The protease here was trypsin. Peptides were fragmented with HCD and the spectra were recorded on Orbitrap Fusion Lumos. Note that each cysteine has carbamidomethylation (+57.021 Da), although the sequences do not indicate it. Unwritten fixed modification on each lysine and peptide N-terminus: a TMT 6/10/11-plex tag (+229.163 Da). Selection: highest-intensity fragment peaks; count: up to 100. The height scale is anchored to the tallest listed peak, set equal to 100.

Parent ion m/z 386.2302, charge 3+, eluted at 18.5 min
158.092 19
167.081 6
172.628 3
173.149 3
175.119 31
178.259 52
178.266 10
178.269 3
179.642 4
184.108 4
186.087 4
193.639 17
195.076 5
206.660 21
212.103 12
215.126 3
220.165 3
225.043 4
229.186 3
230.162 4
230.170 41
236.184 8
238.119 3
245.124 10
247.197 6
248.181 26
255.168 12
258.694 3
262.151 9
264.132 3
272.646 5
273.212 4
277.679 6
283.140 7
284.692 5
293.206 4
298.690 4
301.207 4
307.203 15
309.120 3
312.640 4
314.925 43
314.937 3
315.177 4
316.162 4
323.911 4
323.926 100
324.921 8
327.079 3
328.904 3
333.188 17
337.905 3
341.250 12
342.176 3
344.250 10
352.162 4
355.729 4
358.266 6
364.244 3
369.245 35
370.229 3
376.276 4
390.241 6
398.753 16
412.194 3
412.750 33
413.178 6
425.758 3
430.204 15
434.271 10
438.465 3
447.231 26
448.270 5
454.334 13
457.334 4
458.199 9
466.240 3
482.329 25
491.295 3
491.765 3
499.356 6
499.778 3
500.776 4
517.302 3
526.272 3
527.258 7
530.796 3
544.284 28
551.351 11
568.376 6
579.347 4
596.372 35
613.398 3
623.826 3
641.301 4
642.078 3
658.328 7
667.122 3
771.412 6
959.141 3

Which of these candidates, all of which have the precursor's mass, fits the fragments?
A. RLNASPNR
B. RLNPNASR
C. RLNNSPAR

(B)
The b and y ions that match come to 9 for A, 15 for B and 9 for C.

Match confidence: 99%
Fragment assignments: 158.092 is y1-17 | 175.119 is y1 | 193.639 is b1(2+) | 230.170 is cleaved tag | 245.124 is y2-17 | 262.151 is y2 | 264.132 is y5-17(2+) | 272.646 is y5(2+) | 283.140 is int PNA | 298.690 is b3-17(2+) | 307.203 is b3(2+) | 315.177 is y3-18 | 316.162 is y3-17 | 333.188 is y3 | 355.729 is b4(2+) | 412.750 is b5(2+) | 430.204 is y4-17 | 447.231 is y4 | 448.270 is b6(2+) | 482.329 is b2-17 | 499.356 is b2 | 526.272 is y5-18 | 527.258 is y5-17 | 544.284 is y5 | 596.372 is b3-17 | 613.398 is b3 | 641.301 is y6-17 | 658.328 is y6 | 771.412 is y7